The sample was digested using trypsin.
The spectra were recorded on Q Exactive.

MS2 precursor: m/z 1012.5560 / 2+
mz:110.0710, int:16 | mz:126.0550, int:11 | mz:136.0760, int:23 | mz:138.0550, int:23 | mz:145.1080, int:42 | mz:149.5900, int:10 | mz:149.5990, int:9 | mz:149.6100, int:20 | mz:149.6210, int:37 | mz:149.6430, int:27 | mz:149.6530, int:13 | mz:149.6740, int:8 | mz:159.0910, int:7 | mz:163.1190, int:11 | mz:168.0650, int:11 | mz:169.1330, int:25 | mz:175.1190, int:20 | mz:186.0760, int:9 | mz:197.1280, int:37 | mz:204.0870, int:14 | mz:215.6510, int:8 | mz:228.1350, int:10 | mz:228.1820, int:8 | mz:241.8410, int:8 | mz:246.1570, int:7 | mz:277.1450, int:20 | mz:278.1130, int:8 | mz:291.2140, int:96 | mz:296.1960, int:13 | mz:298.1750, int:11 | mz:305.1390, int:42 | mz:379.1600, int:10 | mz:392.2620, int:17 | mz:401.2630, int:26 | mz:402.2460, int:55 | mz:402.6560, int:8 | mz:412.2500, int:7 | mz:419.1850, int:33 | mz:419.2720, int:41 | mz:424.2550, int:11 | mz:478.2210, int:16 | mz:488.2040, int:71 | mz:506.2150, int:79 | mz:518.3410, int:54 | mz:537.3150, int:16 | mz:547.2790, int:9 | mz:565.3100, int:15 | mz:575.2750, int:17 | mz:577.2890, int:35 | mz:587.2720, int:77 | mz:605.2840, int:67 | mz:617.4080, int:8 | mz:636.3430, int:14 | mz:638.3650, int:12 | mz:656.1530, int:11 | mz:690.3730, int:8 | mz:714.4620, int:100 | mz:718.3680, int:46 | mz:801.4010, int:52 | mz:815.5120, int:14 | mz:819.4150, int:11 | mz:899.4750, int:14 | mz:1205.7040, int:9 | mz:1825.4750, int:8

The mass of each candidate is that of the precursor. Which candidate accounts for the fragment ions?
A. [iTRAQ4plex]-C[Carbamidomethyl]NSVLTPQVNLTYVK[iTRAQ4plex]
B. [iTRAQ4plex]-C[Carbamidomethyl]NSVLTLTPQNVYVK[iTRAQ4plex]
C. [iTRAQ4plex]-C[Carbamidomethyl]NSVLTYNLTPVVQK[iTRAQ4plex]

Pick C, [iTRAQ4plex]-C[Carbamidomethyl]NSVLTYNLTPVVQK[iTRAQ4plex].

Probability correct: 0.99
Fragment assignments: 714.4620 -> y5, 291.2140 -> y1, 506.2150 -> b3, 587.2720 -> b4-H2O, 488.2040 -> b3-H2O, 605.2840 -> b4, 402.2460 -> y2-NH3, 518.3410 -> y3, 801.4010 -> b6-H2O, 718.3680 -> b5, 305.1390 -> b1, 145.1080 -> whole tag, 419.2720 -> y2, 197.1280 -> PV internal, 577.2890 -> a4, 419.1850 -> b2, 401.2630 -> y2-H2O, 169.1330 -> PV-CO internal, 136.0760 -> imm(Y), 277.1450 -> a1, 478.2210 -> a3, 815.5120 -> y6, 296.1960 -> PVV internal, 819.4150 -> b6, 298.1750 -> TPV internal, 424.2550 -> PVVQ internal, 379.1600 -> TYN internal, 228.1350 -> NL internal, 1205.7040 -> y9, 278.1130 -> YN internal, 690.3730 -> a5, 617.4080 -> y4